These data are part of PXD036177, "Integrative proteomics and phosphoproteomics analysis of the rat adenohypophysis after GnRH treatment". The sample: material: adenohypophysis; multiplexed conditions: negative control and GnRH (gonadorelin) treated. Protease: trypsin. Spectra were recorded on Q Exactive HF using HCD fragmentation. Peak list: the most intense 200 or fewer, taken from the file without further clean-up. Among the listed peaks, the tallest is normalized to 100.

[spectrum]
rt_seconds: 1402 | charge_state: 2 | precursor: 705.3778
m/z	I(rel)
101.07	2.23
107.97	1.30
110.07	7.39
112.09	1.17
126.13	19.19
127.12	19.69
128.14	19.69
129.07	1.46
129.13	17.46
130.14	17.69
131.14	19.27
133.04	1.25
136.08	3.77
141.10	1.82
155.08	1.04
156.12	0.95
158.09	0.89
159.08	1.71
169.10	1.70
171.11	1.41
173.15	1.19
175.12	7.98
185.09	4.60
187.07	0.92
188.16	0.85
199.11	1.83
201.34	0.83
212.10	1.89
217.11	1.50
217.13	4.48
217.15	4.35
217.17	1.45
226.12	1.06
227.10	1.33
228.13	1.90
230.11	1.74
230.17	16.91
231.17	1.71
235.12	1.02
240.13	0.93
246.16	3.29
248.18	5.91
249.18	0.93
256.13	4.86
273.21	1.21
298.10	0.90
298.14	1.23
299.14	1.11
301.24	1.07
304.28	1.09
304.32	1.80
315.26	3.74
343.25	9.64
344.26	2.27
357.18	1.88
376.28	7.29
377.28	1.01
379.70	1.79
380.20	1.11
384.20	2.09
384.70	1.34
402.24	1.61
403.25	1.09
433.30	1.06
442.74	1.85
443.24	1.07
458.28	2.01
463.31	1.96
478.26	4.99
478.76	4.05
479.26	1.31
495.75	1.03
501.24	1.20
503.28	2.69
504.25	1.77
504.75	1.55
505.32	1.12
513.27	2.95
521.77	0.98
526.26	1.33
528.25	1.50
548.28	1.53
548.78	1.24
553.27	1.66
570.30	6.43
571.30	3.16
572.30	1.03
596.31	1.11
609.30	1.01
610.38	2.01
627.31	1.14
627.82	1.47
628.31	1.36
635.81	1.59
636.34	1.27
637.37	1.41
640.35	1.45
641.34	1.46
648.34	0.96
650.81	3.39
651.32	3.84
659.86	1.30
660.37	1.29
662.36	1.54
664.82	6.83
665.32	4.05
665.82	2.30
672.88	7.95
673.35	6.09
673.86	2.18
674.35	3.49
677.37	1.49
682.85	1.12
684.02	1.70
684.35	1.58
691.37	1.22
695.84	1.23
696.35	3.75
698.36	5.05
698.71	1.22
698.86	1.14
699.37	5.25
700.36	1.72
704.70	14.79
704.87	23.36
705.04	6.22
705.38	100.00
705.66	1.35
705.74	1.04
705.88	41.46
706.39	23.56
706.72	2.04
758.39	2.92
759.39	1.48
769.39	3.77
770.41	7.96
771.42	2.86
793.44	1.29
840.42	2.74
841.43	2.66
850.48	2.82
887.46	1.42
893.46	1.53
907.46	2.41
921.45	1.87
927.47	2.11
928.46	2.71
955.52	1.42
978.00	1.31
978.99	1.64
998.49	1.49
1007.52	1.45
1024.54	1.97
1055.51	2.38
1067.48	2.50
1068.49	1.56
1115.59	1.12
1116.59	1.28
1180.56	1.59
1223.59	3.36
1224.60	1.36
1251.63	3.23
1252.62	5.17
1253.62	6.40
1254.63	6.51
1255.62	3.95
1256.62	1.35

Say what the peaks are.
705.38  p(2+)
705.88  p(2+) isotope
127.12  tag reporter
128.14  tag reporter
131.14  tag reporter
126.13  tag reporter
130.14  tag reporter
129.13  tag reporter
230.17  cleaved tag
343.25  b1
770.41  y4
110.07  imm(H)
376.28  y1
315.26  a1
503.28  b2
1067.48  y6
907.46  y5
344.26  b1 isotope
610.38  y3
463.31  y2
231.17  cleaved tag isotope
1068.49  y6 isotope
640.35  b3
133.04  imm(C(cam))
377.28  y1 isotope

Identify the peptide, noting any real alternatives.
(+229.16)-IC(+57.02)HC(+57.02)FSK(+229.16) 99%